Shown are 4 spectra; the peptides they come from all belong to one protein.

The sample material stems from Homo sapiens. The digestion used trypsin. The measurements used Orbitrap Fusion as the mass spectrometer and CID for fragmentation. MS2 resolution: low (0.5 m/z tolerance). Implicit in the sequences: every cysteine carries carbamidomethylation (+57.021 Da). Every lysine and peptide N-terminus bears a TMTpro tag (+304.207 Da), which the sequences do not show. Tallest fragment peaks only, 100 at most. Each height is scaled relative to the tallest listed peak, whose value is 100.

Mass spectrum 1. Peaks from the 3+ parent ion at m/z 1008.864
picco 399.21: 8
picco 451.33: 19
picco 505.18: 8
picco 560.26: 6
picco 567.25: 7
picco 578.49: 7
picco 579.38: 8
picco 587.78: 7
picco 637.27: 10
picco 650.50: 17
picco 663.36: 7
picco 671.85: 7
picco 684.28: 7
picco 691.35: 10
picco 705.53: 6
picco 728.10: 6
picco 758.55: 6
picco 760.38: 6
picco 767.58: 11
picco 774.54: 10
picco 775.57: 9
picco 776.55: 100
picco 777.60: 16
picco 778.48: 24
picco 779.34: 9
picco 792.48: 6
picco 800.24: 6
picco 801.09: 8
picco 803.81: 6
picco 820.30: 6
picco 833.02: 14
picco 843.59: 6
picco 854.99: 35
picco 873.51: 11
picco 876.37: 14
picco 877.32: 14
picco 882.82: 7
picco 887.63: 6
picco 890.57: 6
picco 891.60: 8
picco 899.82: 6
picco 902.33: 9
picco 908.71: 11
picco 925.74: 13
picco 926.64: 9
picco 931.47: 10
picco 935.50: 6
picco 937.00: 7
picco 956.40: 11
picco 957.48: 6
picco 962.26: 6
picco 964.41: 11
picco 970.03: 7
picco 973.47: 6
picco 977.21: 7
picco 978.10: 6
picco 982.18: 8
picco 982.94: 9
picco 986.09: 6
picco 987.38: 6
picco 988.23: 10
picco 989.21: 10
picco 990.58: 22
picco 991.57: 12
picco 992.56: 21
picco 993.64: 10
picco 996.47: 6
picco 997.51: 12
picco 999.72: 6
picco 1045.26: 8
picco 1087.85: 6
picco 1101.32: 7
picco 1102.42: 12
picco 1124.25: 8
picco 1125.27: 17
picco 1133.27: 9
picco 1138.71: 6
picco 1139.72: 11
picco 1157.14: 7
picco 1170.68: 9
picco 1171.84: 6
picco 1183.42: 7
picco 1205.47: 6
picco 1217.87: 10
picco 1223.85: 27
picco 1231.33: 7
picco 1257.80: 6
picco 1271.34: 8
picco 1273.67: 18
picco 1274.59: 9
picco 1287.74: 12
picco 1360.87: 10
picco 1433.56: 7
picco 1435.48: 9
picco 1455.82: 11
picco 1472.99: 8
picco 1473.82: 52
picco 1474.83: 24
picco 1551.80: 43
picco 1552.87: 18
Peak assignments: {"y1": 451.33, "b2": 505.18, "y2": 579.38, "y3": 650.50, "b11-H2O(2+)": 671.85, "b4": 705.53, "y11-H2O(2+)": 767.58, "y11(2+)": 776.55, "y4": 778.48, "y4 M+1": 779.34, "y12(2+)": 833.02, "b6": 873.51, "y13(2+)": 876.37, "y15(2+)": 990.58, "y6": 992.56, "y6 M+1": 993.64, "b19(2+)": 1124.25, "y18(2+)": 1125.27, "b21(2+)": 1223.85, "b10": 1273.67, "b10 M+1": 1274.59, "b22(2+)": 1287.74, "b12": 1473.82, "b12 M+1": 1474.83, "y11": 1551.80}
First choice: AEVTAPDGEVSLPSM[Oxidation]EVDVQAQK [0.99]

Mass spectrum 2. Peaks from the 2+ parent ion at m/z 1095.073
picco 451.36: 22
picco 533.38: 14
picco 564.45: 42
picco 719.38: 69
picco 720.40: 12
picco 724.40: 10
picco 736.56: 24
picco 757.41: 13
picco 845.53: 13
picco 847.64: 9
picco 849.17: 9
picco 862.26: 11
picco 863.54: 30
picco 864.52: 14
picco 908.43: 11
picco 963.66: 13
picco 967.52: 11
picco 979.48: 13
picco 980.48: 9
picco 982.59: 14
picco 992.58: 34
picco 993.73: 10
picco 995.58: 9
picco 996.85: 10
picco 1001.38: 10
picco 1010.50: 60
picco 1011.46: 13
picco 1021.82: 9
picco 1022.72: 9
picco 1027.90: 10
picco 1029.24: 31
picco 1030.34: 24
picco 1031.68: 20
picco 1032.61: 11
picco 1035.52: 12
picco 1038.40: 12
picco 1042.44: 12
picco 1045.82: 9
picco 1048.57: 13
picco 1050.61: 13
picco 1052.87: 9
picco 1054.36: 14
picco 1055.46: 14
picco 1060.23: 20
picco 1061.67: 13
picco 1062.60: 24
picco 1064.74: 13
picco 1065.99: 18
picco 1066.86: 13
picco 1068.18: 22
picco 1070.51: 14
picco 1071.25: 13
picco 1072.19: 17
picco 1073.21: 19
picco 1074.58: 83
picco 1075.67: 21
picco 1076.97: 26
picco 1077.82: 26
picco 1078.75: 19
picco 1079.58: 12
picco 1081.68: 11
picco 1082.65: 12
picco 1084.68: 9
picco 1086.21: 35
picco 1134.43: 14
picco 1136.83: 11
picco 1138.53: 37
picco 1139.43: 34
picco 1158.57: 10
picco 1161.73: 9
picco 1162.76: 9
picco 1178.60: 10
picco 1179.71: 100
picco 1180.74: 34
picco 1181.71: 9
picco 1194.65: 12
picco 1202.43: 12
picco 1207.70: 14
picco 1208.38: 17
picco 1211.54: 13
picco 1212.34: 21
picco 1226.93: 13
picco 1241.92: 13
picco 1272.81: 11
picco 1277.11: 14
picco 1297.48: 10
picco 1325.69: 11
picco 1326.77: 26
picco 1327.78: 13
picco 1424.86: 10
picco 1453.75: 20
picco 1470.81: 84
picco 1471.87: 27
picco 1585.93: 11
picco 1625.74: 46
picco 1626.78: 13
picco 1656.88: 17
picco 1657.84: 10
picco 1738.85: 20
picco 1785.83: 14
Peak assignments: {"y1": 451.36, "b2": 533.38, "y2": 564.45, "b4": 719.38, "b4 M+1": 720.40, "y4": 736.56, "b6-H2O": 845.53, "b6": 863.54, "y5": 864.52, "a7": 982.59, "b7-H2O": 992.58, "b7-H2O M+1": 993.73, "y6": 995.58, "b7": 1010.50, "b7 M+1": 1011.46, "y7": 1082.65, "precursor-H2O(2+)": 1086.21, "y8": 1179.71, "y8 M+1": 1180.74, "b9": 1194.65, "b10": 1325.69, "y9": 1326.77, "y9 M+1": 1327.78, "b11": 1453.75, "y11": 1470.81, "y11 M+1": 1471.87, "y12": 1585.93, "b13": 1625.74, "b13 M+1": 1626.78, "y13": 1656.88, "y13 M+1": 1657.84, "b14": 1738.85, "y14": 1785.83}
First choice: VEADGSFPSMQGDLK [0.99]

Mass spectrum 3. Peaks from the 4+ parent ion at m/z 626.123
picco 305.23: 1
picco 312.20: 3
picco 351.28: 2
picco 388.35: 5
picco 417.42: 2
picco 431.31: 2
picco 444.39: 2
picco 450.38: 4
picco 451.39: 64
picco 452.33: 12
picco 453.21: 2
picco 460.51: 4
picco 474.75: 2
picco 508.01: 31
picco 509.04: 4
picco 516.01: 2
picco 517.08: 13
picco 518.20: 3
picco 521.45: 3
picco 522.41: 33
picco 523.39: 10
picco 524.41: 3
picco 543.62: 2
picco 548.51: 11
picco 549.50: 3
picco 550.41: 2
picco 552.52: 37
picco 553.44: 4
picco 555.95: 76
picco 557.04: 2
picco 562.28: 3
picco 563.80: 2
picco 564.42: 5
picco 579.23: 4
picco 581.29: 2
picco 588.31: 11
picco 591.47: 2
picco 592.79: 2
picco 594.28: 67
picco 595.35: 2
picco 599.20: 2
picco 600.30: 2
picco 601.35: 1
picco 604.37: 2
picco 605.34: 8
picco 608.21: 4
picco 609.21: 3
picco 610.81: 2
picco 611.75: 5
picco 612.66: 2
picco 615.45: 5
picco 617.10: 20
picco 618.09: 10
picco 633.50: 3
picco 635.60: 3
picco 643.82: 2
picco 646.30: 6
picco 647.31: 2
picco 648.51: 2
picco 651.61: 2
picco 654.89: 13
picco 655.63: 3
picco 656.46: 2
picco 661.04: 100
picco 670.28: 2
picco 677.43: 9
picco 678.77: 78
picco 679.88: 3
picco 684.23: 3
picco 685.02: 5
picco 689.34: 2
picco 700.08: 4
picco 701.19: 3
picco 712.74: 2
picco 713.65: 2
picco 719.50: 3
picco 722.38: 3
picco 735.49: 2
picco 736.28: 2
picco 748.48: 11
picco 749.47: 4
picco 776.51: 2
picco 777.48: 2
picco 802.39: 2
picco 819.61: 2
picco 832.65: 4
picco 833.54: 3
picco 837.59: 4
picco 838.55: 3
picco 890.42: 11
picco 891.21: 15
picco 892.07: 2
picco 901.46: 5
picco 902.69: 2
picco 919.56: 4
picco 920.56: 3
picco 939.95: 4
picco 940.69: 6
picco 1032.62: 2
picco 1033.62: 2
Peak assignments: {"y1": 451.39, "y1 M+1": 452.33, "b7-H2O(2+)": 508.01, "b7(2+)": 517.08, "y2": 522.41, "y2 M+1": 523.39, "b8(2+)": 552.52, "b9(2+)": 617.10, "b4": 719.50, "y4": 722.38, "y5": 837.59, "y5 M+1": 838.55, "b11(2+)": 890.42, "b6": 919.56, "b6 M+1": 920.56, "b7": 1032.62, "b7 M+1": 1033.62}
First choice: LEGDLSLAEKDVTAK [0.95] / LEGDLSLADKEVTAK [0.05]

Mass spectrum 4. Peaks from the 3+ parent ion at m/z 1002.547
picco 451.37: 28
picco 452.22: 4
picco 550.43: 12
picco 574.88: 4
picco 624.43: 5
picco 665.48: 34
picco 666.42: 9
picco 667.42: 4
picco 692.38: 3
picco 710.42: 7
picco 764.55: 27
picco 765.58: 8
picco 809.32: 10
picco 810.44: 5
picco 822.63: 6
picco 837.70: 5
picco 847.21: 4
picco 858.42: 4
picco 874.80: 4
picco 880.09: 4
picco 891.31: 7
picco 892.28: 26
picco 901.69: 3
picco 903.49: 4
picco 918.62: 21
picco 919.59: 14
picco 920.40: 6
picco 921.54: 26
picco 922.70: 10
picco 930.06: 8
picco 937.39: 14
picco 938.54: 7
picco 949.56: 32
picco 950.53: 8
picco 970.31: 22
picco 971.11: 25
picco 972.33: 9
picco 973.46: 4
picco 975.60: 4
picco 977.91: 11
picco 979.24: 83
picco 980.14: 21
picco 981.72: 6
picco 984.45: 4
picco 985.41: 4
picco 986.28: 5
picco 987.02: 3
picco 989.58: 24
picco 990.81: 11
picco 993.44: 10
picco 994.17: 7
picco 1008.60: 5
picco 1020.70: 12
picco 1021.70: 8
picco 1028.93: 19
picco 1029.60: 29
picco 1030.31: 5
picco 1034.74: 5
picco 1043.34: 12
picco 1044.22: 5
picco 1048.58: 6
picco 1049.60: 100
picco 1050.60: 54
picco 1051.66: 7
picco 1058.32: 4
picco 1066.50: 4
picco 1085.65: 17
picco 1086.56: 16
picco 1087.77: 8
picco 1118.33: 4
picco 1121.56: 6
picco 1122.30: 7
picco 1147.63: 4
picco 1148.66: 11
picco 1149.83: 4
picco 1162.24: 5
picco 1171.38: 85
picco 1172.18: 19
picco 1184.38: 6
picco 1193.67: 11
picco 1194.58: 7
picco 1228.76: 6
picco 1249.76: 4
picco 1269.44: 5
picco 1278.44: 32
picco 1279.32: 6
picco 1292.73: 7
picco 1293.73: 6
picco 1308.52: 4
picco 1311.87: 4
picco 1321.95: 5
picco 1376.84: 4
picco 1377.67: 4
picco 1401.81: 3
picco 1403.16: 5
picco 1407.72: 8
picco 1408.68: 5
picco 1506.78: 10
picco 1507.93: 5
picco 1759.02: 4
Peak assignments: {"y1": 451.37, "y1 M+1": 452.22, "y2": 550.43, "y8(2+)": 574.88, "y9(2+)": 624.43, "y3": 665.48, "y3 M+1": 666.42, "y4": 764.55, "y4 M+1": 765.58, "b5": 822.63, "b14(2+)": 880.09, "b6-H2O": 903.49, "b6": 921.54, "b6 M+1": 922.70, "y6": 949.56, "y6 M+1": 950.53, "y16(2+)": 979.24, "b16(2+)": 993.44, "y7": 1020.70, "y7 M+1": 1021.70, "b17(2+)": 1028.93, "y17(2+)": 1043.34, "b18-H2O(2+)": 1048.58, "b7": 1049.60, "b7 M+1": 1050.60, "b19(2+)": 1121.56, "y8": 1148.66, "y8 M+1": 1149.83, "b20(2+)": 1171.38, "b21(2+)": 1228.76, "b22(2+)": 1278.44, "y10": 1376.84, "y10 M+1": 1377.67, "b11": 1401.81, "b14": 1759.02}
First choice: TTDLSVQPPSADLEVQAGQVDVK [0.99]

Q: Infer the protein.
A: Protein AHNAK2 (AHNAK2, Q8IVF2).